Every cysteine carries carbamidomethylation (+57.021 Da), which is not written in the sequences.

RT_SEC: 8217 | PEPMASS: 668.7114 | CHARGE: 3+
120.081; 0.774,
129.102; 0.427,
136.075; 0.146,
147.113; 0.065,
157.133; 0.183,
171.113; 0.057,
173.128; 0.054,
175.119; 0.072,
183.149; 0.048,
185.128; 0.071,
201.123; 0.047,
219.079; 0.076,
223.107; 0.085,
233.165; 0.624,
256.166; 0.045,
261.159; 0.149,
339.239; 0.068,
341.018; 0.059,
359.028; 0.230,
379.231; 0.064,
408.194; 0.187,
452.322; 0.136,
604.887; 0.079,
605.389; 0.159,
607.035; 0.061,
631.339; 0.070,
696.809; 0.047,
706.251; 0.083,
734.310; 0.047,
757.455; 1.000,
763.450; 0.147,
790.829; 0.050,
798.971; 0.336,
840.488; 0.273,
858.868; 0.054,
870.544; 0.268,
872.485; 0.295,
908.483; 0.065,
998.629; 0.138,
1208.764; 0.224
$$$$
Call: FIM(+15.99)ATTDPLKLPATILSR (0.90)
Molecular formula: C91H154N22O26S
Calculated mass: 2003.1125 Da
Precursor error: -0.1 ppm
Matched intensity: 71%
Bonds covered: 8 of 17
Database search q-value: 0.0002
Protein: DNA polymerase III subunit gamma/tau (dnaX, B9L692)
Residues whose order the peaks leave open: F1-I2, T5-D7, P8-L9, P12-S17
What each peak is:
- y1, 175.12
- y7, 757.46
- y7 2+, 379.23
- y8, 870.54
- y9, 998.63
- y11, 1208.76
- y11 2+, 604.89
- y14 2+, 763.45
- y15 2+, 798.97
- y16 2+, 872.49
- b2, 261.16
- b3, 408.19
- y16-CH4SO 2+, 840.49
- a2, 233.17
- int(LS-CO), 173.13
- int(LS), 201.12
- int(M(+15.99)A), 219.08
- int(PLK), 339.24
- int(PLKL), 452.32
- imm(F), 120.08

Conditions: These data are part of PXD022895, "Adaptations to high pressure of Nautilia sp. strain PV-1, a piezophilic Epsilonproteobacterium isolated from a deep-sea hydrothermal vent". The material is from Nautilia sp. PV-1. Sample details: strain: PV-1; material: cells; genome: NZ_CP026530. Proteolysis: trypsin. Spectra from Q Exactive HF.